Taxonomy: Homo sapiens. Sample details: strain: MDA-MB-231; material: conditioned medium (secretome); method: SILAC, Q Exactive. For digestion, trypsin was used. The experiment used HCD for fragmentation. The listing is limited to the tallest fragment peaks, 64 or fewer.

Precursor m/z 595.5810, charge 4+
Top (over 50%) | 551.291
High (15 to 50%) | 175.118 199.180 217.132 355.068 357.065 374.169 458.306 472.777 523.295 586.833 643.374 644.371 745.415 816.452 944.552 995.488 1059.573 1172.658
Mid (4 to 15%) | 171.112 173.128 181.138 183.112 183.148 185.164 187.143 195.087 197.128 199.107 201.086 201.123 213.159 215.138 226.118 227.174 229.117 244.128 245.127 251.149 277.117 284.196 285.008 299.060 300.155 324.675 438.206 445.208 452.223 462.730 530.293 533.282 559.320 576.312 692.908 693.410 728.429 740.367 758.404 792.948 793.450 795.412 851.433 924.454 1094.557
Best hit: LHGSGVPFEAVILDKATGEGLIR, near certain
Modifications: none
Elemental formula: C107H175N29O32
Error: -0.4 ppm
Matched intensity: 82%
Bond coverage: 16 of 22
From protein: Calsyntenin-3 (CLSTN3, Q9BQT9)
Species: Homo sapiens
Precursor neutral mass: 2378.295 Da
Ions assigned: 171.112 int(AV) | 175.118 y1 | 185.164 int(VI-CO) | 195.087 int(HG) | 197.128 int(VP) | 199.180 int(IL-CO) | 201.086 int(EA) | 201.123 int(LD-CO) | 213.159 int(VI) | 217.132 int(PF-CO) | 227.174 int(IL) | 229.117 int(LD) | 244.128 int(DK) | 245.127 int(PF) | 251.149 b2 | 277.117 int(FE) | 284.196 int(AVI) | 300.155 int(EAV) | 324.675 b7^2+ | 374.169 int(PFE) | 445.208 int(PFEA) | 452.223 b5 | 458.306 y4 | 462.730 b9^2+ | 472.777 y9^2+ | 523.295 a6 | 530.293 y10^2+ | 533.282 b6-H2O | 551.291 b6 | 586.833 y11^2+ | 643.374 y12^2+ | 644.371 y6 | 692.908 y13^2+ | 693.410 y13^2+ M+1 | 728.429 y14^2+ | 745.415 y7 | 792.948 y15^2+ | 793.450 y15^2+ M+1 | 795.412 b8 | 816.452 y8 | 924.454 b9 | 944.552 y9 | 995.488 b10 | 1059.573 y10 | 1094.557 b11 | 1172.658 y11